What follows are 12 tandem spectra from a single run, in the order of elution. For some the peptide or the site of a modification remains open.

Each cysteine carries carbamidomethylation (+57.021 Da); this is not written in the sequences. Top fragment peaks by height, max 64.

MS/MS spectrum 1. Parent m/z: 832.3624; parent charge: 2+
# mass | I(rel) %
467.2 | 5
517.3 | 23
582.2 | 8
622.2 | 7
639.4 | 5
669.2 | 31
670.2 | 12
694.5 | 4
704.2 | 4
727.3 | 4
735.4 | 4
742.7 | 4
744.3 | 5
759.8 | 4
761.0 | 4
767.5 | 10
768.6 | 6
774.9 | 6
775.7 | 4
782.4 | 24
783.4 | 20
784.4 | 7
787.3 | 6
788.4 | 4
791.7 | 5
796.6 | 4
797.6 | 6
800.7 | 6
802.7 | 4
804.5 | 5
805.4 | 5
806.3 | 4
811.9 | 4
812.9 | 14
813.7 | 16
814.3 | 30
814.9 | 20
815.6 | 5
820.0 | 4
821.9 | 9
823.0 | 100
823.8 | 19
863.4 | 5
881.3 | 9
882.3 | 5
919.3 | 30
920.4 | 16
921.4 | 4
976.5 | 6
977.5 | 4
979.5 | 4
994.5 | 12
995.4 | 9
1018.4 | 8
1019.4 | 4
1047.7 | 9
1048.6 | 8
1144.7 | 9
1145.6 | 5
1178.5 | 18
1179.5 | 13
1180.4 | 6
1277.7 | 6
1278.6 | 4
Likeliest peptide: EGAQVCVHISSCCR picked at isotope +1
Conf.: 0.99
Mods: only the fixed ones
Taxon: Chlamydomonas reinhardtii
Annotation:
- b5-H2O, 467.2
- y4, 582.2
- y10 2+, 639.4
- y5, 669.2
- y5 iso1, 670.2
- b7-NH3, 727.3
- b7, 744.3
- y13 2+, 767.5
- y6, 782.4
- precursor-H2O 2+, 823.0
- b8-H2O, 863.4
- b8, 881.3
- b8 iso1, 882.3
- y7, 919.3
- y7 iso1, 920.4
- b9-H2O, 976.5
- b9, 994.5
- b9 iso1, 995.4
- y8, 1018.4
- y8 iso1, 1019.4
- y9, 1178.5
- y9 iso1, 1179.5
- y10, 1277.7
- y10 iso1, 1278.6

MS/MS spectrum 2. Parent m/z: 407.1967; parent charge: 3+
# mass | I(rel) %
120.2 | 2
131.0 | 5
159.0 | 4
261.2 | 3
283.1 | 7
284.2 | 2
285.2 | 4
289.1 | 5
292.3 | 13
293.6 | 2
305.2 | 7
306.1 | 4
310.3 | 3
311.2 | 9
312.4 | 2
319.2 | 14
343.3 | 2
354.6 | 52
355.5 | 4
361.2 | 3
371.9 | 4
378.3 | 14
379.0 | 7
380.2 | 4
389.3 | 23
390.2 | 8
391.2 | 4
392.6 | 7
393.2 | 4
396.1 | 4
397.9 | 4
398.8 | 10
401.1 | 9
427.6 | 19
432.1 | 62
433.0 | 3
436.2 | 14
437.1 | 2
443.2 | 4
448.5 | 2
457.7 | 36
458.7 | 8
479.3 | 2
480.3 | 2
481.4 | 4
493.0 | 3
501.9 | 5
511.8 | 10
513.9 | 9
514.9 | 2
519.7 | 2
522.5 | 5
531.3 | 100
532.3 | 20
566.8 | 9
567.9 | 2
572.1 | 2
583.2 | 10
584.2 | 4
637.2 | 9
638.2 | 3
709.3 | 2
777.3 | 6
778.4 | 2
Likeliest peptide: SAFHGHFFNR
Conf.: 0.99
Mods: none
Taxon: Chlamydomonas reinhardtii
Peptide ends: one end was not made by the enzyme
Annotation:
- immonium F, 120.2
- a2, 131.0
- b2, 159.0
- y2, 289.1
- y4 2+, 292.3
- b6 2+, 319.2
- y8 3+, 354.6
- y9 3+, 378.3
- y6 2+, 389.3
- precursor-H2O 3+, 401.1
- y3, 436.2
- y3 iso1, 437.1
- b4, 443.2
- y7 2+, 457.7
- y8 2+, 531.3
- y9 2+, 566.8
- y4, 583.2
- y4 iso1, 584.2
- b6, 637.2
- b6 iso1, 638.2
- y6, 777.3
- y6 iso1, 778.4

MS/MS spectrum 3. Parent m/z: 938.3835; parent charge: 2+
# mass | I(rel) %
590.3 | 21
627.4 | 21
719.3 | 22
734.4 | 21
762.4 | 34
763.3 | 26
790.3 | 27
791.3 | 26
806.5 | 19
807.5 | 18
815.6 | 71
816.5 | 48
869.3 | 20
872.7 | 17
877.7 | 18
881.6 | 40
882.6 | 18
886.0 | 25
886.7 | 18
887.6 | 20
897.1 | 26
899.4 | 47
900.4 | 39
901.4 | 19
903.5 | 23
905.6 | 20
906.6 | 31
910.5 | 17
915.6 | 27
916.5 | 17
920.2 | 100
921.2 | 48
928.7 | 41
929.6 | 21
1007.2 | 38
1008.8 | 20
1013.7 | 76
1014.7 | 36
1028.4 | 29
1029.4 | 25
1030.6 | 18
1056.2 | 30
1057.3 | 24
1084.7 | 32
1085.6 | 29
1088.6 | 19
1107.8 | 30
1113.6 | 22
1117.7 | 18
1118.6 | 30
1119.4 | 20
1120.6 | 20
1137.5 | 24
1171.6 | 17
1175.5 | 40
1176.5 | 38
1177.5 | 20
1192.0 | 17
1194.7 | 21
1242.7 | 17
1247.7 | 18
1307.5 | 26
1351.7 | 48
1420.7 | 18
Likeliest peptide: IMYCMFEHCYYTR picked at isotope +2
Conf.: 0.75
Annotation:
- y5, 762.4
- y11 2+, 815.6
- y6, 899.4
- precursor-H2O 2+, 928.7
- y7, 1028.4
- y8, 1175.5

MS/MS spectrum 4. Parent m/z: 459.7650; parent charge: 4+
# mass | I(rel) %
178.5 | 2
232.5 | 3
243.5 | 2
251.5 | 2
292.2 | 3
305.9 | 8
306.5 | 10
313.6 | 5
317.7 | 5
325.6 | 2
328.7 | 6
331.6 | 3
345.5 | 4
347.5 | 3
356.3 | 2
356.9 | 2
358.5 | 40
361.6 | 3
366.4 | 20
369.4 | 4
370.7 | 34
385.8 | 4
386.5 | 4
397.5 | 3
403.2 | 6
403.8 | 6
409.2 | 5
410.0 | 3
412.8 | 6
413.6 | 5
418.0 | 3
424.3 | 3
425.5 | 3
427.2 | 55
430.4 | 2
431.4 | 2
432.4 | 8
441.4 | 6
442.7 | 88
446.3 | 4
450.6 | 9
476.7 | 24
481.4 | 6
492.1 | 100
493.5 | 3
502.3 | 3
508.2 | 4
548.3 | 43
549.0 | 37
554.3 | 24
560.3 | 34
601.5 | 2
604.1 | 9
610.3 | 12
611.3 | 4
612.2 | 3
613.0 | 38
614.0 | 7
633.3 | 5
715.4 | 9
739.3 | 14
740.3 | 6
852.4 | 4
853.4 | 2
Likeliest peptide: GVRPAEELVLHPFLTR picked at isotope +2
Conf.: 0.99
Mods: none
Taxon: Chlamydomonas reinhardtii
Annotation:
- b8 2+, 427.2
- b9 2+, 476.7
- b5, 481.4
- y8 2+, 492.1
- y9 2+, 548.3
- b15 3+ or y14-H2O 3+, 554.3
- y14 3+, 560.3
- b11 2+, 601.5
- y10-H2O 2+, 604.1
- b6, 610.3
- b6 iso1, 611.3
- y10 2+, 613.0
- y5, 633.3
- b7, 739.3
- b7 iso1, 740.3
- b8, 852.4
- b8 iso1, 853.4

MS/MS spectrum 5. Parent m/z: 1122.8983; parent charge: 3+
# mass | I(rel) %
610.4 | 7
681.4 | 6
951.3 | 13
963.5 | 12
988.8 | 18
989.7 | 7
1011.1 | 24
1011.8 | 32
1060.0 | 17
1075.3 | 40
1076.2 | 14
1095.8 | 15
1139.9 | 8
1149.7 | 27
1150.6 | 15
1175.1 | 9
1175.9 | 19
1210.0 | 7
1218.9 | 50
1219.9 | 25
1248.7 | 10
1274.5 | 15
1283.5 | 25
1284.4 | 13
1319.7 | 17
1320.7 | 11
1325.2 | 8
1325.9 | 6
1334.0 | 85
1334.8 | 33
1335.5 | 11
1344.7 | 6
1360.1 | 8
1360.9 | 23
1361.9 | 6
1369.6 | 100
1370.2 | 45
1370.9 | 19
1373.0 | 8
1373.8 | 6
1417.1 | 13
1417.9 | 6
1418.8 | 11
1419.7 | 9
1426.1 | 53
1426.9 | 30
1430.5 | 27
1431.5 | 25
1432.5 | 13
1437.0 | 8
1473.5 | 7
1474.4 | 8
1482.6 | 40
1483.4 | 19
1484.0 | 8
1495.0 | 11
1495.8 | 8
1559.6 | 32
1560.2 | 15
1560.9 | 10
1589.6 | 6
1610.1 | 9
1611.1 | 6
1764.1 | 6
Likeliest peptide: TSGGVLLATESAEKPTFGTVVAVGEGREDEETK picked at isotope +2
Conf.: 0.99
Mods: none
Taxon: Chlamydomonas reinhardtii
Annotation:
- b7-H2O, 610.4
- b8-H2O, 681.4
- y8, 963.5
- y28 3+, 988.8
- y19 2+, 1011.1
- y20 2+, 1075.3
- y21 2+, 1139.9
- y10, 1149.7
- y10 iso1, 1150.6
- y22 2+, 1175.1
- y23 2+, 1218.9
- y11, 1248.7
- y24 2+, 1283.5
- y12, 1319.7
- y12 iso1, 1320.7
- y25 2+, 1334.0
- b14, 1344.7
- y26-H2O 2+, 1360.1
- y26 2+, 1369.6
- b28 2+, 1373.0
- y13, 1418.8
- y13 iso1, 1419.7
- y27 2+, 1426.1
- b29 2+, 1430.5
- y28-H2O 2+, 1473.5
- y28 2+, 1482.6
- b30 2+, 1495.0
- b31 2+, 1559.6
- y30 2+, 1560.2
- b32 2+, 1610.1

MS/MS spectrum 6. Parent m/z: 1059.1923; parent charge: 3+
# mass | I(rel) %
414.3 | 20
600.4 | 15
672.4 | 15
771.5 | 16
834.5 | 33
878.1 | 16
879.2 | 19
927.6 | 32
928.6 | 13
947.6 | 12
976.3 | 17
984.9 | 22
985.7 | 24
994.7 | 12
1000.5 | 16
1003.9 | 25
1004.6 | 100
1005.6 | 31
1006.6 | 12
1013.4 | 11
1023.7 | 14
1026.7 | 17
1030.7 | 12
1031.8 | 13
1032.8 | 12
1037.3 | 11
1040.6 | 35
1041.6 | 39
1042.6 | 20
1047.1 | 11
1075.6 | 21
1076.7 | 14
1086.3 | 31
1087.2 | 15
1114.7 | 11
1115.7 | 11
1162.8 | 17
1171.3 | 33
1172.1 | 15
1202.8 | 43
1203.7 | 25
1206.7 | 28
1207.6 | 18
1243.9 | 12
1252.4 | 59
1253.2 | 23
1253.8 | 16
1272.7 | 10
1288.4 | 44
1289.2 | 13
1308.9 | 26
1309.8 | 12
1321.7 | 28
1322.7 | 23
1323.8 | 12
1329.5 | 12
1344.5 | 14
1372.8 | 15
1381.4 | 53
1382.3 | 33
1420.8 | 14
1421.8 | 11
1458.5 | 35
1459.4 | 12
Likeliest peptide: MKNNAIVGNIGHFDNEVDMAGLYAWPGIK picked at isotope +1
Conf.: 0.90
Mods: none
Taxon: Chlamydomonas reinhardtii
Annotation:
- y4, 414.3
- y5, 600.4
- b6, 672.4
- b7, 771.5
- y7, 834.5
- b16 2+, 878.1
- b17 2+, 927.6
- y8, 947.6
- b18 2+, 984.9
- y9, 1004.6
- y9 iso1, 1005.6
- b19-H2O 2+, 1041.6
- y10, 1075.6
- y10 iso1, 1076.7
- b20 2+, 1086.3
- b21 2+, 1114.7
- b22 2+, 1171.3
- y22 2+, 1202.8
- y11, 1206.7
- y11 iso1, 1207.6
- y23 2+ or b23 2+, 1252.4
- b24 2+, 1288.4
- y24 2+, 1308.9
- y12, 1321.7
- y12 iso1, 1322.7
- y25 2+, 1344.5
- b25 2+, 1381.4
- y13 or b26-H2O 2+, 1420.8
- y27 2+ or b27 2+, 1458.5

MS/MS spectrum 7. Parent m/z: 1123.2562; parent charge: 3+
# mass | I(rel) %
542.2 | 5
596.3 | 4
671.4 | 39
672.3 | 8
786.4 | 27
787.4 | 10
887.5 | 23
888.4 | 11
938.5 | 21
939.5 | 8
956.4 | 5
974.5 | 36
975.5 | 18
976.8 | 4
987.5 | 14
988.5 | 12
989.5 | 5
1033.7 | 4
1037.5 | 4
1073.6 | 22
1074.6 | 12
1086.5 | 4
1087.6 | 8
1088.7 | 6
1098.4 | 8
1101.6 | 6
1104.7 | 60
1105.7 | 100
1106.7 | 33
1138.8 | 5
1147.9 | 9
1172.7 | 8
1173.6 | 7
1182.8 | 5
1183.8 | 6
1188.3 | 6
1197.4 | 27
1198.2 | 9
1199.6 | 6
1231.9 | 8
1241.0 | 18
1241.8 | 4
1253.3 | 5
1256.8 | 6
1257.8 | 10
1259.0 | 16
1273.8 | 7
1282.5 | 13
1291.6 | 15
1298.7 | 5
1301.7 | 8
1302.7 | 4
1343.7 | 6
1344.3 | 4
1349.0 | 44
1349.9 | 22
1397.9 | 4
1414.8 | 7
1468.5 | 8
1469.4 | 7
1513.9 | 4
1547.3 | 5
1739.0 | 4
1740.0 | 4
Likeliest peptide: LAQDVKPGSQILCADGSIVLEVVSTDPAAGTVR picked at isotope +1
Conf.: 0.80
Annotation:
- y7, 671.4
- y7 iso1, 672.3
- y8, 786.4
- y8 iso1, 787.4
- y9, 887.5
- y9 iso1, 888.4
- y10, 974.5
- y10 iso1, 975.5
- b20 2+, 1033.7
- y11, 1073.6
- y11 iso1, 1074.6
- b21 2+, 1098.4
- b22-H2O 2+, 1138.8
- b22 2+, 1147.9
- y12, 1172.7
- y12 iso1, 1173.6
- b23-H2O 2+, 1188.3
- b23 2+, 1197.4
- b24-H2O 2+, 1231.9
- b24 2+, 1241.0
- b25-H2O 2+, 1282.5
- b25 2+, 1291.6
- y13, 1301.7
- y13 iso1, 1302.7
- b26 2+, 1349.0
- y14, 1414.8
- b29 2+, 1468.5
- y15, 1513.9
- b31 2+, 1547.3

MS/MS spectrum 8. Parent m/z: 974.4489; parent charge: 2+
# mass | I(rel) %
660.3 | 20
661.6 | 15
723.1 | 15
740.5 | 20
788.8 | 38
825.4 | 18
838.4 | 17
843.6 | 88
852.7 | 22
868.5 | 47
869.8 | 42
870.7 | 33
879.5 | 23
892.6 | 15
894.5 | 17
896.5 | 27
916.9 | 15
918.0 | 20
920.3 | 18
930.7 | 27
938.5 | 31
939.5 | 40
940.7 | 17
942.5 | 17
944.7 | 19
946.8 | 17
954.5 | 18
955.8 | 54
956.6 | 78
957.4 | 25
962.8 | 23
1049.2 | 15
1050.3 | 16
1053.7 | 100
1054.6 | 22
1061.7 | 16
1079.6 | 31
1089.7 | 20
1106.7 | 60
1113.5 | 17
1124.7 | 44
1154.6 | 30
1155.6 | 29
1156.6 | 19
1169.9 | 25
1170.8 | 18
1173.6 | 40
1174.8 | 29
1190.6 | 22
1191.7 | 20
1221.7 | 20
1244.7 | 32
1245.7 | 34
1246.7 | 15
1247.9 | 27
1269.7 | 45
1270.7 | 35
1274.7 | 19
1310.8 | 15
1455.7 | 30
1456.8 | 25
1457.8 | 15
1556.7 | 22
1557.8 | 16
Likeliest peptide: DQFTWDTNAGAFEAFVK picked at isotope +1
Conf.: 0.99
Mods: none
Taxon: Chlamydomonas reinhardtii
Annotation:
- b5-H2O, 660.3
- y6, 740.5
- y15 2+, 852.7
- y8, 868.5
- b7, 894.5
- y9, 939.5
- y9 iso1, 940.7
- y10, 1053.7
- y10 iso1, 1054.6
- b9, 1079.6
- y11, 1154.6
- y12, 1269.7
- y12 iso1, 1270.7
- y13, 1455.7
- y13 iso1, 1456.8
- y14, 1556.7
- y14 iso1, 1557.8

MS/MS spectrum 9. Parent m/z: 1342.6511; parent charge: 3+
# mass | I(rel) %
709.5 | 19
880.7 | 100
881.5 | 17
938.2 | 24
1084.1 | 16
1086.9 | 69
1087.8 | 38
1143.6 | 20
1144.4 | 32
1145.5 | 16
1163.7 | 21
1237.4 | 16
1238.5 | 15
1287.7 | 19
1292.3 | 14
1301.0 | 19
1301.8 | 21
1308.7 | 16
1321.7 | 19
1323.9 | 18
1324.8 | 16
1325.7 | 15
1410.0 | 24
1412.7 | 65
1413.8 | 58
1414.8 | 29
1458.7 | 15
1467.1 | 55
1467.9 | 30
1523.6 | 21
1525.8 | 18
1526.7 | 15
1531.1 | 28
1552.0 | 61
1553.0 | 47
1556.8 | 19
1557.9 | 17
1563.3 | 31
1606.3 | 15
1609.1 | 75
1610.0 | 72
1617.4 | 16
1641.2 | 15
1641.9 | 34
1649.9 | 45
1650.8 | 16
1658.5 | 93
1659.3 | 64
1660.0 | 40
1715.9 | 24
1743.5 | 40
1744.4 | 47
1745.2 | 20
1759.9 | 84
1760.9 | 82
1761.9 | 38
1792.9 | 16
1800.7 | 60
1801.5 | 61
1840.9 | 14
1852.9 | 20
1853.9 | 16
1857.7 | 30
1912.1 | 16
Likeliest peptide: DPVLNGIVNGIDTDEWN(deam)PSIDPHLPATYDATNFVEGK picked at isotope +1
Conf.: 0.55
Could also be: DPVLNGIVNGIDTDEWNPSIDPHLPATYDATN(deam)FVEGK picked at isotope +1, probability 0.20; DPVLNGIVNGIDTDEWNPSIDPHLPATYDATNFVEGK picked at isotope +2, probability 0.15
Either deamidation, or the instrument picked a heavier isotope.
Taxon: Chlamydomonas reinhardtii
Annotation for the first candidate:
- b7, 709.5
- y16 2+, 880.7
- y17 2+, 938.2
- y20 2+, 1086.9
- y10, 1143.6
- y21 2+, 1144.4
- y22 2+, 1237.4
- y23 2+, 1301.8
- b13, 1308.7
- y25 2+, 1410.0
- y13, 1412.7
- y13 iso1, 1413.8
- y26 2+, 1467.1
- b28 2+ or y27 2+, 1523.6
- y14, 1525.8
- y14 iso1, 1526.7
- y28 2+, 1552.0
- y29 2+, 1609.1
- y16, 1759.9
- y16 iso1, 1760.9
- y33 2+, 1800.7
- y34 2+, 1857.7

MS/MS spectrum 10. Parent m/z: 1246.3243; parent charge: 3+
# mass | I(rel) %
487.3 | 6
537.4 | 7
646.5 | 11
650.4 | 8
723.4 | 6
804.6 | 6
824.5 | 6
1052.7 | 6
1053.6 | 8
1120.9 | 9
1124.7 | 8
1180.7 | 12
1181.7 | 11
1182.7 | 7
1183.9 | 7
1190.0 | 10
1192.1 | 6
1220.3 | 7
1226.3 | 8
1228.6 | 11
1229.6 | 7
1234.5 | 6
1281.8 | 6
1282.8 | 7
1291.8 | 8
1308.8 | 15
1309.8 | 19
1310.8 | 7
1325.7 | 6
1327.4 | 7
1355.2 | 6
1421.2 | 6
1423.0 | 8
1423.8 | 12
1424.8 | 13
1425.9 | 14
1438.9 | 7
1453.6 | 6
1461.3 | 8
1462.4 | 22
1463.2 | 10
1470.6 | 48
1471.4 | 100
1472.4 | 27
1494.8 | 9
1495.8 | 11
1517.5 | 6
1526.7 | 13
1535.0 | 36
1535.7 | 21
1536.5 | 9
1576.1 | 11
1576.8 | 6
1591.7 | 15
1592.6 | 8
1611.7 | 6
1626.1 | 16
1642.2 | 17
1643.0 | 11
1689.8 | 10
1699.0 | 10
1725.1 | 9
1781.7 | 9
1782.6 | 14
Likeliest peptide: GLGLLTLKPLIYAANVMEDDLADQGANN(deam)THVQALR picked at isotope +1
Conf.: 0.50
Could also be: GLGLLTLKPLIYAANVMEDDLADQGAN(deam)NTHVQALR picked at isotope +1, probability 0.25; GLGLLTLKPLIYAAN(deam)VMEDDLADQGANNTHVQALR picked at isotope +1, probability 0.05
Taxon: Chlamydomonas reinhardtii
Annotation for the first candidate:
- y4, 487.3
- b6-H2O, 537.4
- b7-H2O, 650.4
- y6, 723.4
- y7, 824.5
- y9, 1053.6
- y10, 1124.7
- y11, 1181.7
- y11 iso1, 1182.7
- y22 2+, 1192.1
- b12, 1282.8
- y12-H2O, 1291.8
- y12, 1309.8
- y12 iso1, 1310.8
- y13, 1424.8
- y13 iso1, 1425.9
- y27 2+, 1470.6
- y14, 1495.8
- y28 2+, 1535.0
- b30 2+, 1576.1
- y29 2+, 1591.7
- y30 2+, 1642.2
- b32 2+ or y31-H2O 2+, 1689.8
- b33 2+, 1725.1
- b34 2+, 1781.7

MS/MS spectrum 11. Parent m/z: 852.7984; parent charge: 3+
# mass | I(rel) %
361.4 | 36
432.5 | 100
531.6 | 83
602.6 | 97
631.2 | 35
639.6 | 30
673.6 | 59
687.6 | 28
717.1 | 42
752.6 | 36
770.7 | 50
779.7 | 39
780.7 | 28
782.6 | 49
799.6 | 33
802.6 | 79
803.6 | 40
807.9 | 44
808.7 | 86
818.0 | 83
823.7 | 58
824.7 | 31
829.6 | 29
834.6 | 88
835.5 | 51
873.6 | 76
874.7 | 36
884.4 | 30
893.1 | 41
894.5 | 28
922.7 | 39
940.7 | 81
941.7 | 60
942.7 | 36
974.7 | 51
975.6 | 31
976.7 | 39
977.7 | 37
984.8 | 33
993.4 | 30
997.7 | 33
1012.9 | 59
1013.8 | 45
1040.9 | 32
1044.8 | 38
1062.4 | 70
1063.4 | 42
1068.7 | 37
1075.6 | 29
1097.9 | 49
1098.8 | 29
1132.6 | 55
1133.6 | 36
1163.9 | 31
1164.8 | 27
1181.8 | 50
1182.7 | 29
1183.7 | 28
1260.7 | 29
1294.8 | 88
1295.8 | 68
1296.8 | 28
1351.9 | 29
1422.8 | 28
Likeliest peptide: VEEVLSLAVGALLGAGTTAEAAVAEGR picked at isotope +2
Conf.: 0.99
Mods: none
Taxon: Chlamydomonas reinhardtii
Annotation:
- y3, 361.4
- y4, 432.5
- y5, 531.6
- y6 or y13 2+, 602.6
- y14 2+, 631.2
- y7, 673.6
- y15 2+, 687.6
- b7, 770.7
- y17 2+, 779.7
- y8, 802.6
- y8 iso1, 803.6
- y9, 873.6
- y9 iso1, 874.7
- y20-H2O 2+, 884.4
- y20 2+, 893.1
- b9, 940.7
- y10, 974.7
- y10 iso1, 975.6
- y22 2+, 993.4
- b10, 997.7
- b22 2+, 1012.9
- b23 2+, 1062.4
- b11, 1068.7
- y11, 1075.6
- b24 2+, 1097.9
- y12, 1132.6
- y12 iso1, 1133.6
- y25 2+, 1163.9
- b12, 1181.8
- b12 iso1, 1182.7
- y14, 1260.7
- b13, 1294.8
- b13 iso1, 1295.8
- b14, 1351.9
- b15, 1422.8

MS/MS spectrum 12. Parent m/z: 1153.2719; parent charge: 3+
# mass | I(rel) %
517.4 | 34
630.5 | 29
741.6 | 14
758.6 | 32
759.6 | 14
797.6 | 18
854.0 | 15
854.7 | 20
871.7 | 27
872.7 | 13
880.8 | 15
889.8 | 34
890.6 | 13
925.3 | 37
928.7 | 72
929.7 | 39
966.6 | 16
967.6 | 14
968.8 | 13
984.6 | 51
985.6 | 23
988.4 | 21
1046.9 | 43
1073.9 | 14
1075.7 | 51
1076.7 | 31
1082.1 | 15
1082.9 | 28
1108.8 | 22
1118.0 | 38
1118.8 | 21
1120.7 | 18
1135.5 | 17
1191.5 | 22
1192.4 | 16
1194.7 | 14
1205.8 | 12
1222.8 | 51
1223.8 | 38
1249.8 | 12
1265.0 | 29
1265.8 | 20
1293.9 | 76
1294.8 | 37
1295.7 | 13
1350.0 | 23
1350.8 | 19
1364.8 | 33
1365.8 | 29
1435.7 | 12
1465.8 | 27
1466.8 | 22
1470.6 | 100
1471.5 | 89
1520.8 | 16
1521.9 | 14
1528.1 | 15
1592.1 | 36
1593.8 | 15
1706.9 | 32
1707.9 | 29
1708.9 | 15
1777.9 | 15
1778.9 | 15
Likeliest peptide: QPAGPSSGSSGAPLGTIGAIAASGVAAFFGLQLNQQK picked at isotope +2
Conf.: 0.85
Mods: none
Taxon: Chlamydomonas reinhardtii
Annotation:
- y4, 517.4
- y5, 630.5
- y6-NH3 or a9, 741.6
- y6, 758.6
- y6 iso1, 759.6
- b19 2+, 797.6
- b20 2+, 854.0
- y7, 871.7
- y7 iso1, 872.7
- b21-H2O 2+, 880.8
- b21 2+, 889.8
- b22 2+, 925.3
- y8, 928.7
- y8 iso1, 929.7
- b12-H2O, 966.6
- b12, 984.6
- b12 iso1, 985.6
- b25 2+, 1046.9
- y9, 1075.7
- y9 iso1, 1076.7
- b26 2+, 1082.1
- b27-H2O 2+, 1108.8
- b27 2+, 1118.0
- b28 2+, 1191.5
- b14, 1194.7
- y10-NH3, 1205.8
- y10, 1222.8
- y10 iso1, 1223.8
- b29 2+, 1265.0
- y11, 1293.9
- y11 iso1, 1294.8
- b31 2+, 1350.0
- y12, 1364.8
- y12 iso1, 1365.8
- b17, 1465.8
- b17 iso1, 1466.8
- b33 2+, 1470.6
- y14, 1520.8
- y14 iso1, 1521.9
- b19, 1593.8
- b20, 1706.9
- b20 iso1, 1707.9
- b21, 1777.9
- b21 iso1, 1778.9

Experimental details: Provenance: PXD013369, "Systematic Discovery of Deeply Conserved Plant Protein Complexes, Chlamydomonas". Taxon: Chlamydomonas reinhardtii. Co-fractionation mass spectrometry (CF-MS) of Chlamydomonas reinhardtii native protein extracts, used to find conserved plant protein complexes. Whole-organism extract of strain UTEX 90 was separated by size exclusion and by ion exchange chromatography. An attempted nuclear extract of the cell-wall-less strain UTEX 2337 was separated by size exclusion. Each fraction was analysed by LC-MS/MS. The sample was digested using trypsin. Fragmented using CID. Fragment tolerance: 0.5 m/z.